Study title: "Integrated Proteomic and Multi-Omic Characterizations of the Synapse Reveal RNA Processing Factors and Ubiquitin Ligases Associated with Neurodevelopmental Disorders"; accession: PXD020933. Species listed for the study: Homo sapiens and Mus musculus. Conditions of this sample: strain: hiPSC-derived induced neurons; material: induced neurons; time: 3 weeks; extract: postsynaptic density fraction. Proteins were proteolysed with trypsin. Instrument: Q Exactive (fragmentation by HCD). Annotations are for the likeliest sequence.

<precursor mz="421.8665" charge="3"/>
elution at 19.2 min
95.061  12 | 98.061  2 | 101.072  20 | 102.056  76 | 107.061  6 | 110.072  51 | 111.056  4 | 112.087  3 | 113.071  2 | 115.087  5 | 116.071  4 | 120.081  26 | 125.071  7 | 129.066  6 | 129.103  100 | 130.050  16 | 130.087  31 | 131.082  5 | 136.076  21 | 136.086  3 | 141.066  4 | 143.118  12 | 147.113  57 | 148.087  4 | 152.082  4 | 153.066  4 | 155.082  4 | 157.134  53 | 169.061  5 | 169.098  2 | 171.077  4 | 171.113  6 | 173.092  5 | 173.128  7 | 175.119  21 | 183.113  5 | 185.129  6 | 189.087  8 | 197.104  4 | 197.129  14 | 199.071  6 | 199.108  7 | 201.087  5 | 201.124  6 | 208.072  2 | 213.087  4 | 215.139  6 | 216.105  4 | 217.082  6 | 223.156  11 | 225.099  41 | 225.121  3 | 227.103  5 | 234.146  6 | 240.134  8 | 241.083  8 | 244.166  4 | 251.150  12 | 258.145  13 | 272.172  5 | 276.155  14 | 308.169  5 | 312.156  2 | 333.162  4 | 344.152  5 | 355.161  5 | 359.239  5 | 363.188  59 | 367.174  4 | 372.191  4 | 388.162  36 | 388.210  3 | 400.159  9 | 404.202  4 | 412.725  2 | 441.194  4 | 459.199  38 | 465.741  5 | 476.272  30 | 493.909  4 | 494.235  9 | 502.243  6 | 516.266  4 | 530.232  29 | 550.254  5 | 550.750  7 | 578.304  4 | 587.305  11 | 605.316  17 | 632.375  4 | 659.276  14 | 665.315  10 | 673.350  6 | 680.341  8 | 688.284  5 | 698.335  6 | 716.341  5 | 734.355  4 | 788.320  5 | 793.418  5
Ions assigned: y1 +K = 147.113, y2 +E = 276.155, y3 +S = 363.188, y4 +I = 476.272, y5 +E = 605.316, y6 +E = 734.355, b2 +SH = 225.099, b3 +Y = 388.162, b4 +A = 459.199, b5 +A = 530.232, b6 +E = 659.276, b7 +E = 788.320, y1-H2O = 129.103, y1-NH3 = 130.087, y2-H2O = 258.145, y3-H2O 2+ = 173.092, y5-H2O = 587.305, y6-H2O = 716.341, a2 = 197.104, a5 = 502.243, internal IS-CO = 173.128, internal IS-H2O = 183.113, internal SE-CO = 189.087, internal SE-H2O = 199.071, internal AE = 201.087, internal IS = 201.124, internal SE = 217.082, E immonium = 102.056, H immonium = 110.072, Y immonium = 136.076
Putative peptide: SHYAAEEISEK (prob. 99%)
Elemental formula: C54H82N14O21 | Mass error: -0.2 ppm | Share of listed intensity explained: 59% | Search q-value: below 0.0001 | Precursor neutral mass: 1262.578 Da | Residues whose order the peaks leave open: S1-H2